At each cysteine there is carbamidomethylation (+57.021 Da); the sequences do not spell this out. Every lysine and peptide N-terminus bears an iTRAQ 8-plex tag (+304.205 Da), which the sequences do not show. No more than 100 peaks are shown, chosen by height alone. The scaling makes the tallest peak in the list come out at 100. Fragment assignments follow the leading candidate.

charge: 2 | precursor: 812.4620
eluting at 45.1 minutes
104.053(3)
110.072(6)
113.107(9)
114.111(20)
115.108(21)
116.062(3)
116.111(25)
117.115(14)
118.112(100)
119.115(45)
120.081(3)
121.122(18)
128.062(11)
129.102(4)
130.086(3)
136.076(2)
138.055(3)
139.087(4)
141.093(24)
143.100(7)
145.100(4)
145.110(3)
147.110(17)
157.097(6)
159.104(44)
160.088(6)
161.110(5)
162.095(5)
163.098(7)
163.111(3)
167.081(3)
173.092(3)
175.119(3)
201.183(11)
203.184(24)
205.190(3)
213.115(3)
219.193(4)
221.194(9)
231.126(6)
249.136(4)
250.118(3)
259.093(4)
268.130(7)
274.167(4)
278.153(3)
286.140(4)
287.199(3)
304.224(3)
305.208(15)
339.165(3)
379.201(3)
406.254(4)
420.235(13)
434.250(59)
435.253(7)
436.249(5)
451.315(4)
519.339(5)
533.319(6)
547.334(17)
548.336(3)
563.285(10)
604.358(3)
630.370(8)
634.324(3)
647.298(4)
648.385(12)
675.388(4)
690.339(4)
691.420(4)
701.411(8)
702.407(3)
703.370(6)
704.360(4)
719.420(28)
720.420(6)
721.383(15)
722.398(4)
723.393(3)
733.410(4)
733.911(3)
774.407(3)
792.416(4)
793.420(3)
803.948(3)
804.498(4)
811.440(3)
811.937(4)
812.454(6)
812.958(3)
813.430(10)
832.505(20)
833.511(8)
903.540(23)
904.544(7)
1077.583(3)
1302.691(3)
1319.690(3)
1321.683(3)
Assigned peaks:
451.315	y1+
1077.583	y8+
434.250	b1+
547.334	b2+
648.385	b3+
719.420	b4+
630.370	b3-H2O+
701.411	b4-H2O+
406.254	a1+
519.339	a2+
803.948	p-NH3++
812.454	p++
113.107	reporter
114.111	reporter
115.108	reporter
116.111	reporter
117.115	reporter
118.112	reporter
119.115	reporter
121.122	reporter
435.253	b1+ isotope
548.336	b2+ isotope
720.420	b4+ isotope
812.958	p++ isotope
Best match: EITAQPDGGK
How sure: very strong
Elemental formula: C56[13C]14H118N18[15N]2O23; Calculated monoisotopic mass: 1622.9089 Da; Precursor error: +0.3 ppm; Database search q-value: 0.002; Source protein: Tetranectin (CLEC3B, P05452); Protein positions: 160-169; Termini: one end was not made by the enzyme

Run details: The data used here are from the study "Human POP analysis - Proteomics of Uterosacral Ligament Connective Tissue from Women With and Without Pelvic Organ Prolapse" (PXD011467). This one is from Homo sapiens. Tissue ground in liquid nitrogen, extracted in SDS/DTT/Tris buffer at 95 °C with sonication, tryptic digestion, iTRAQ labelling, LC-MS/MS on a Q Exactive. Conditions of this sample: material: uterosacral ligament connective tissue. Proteolytic enzyme: trypsin. Measurements were performed with Q Exactive as the instrument.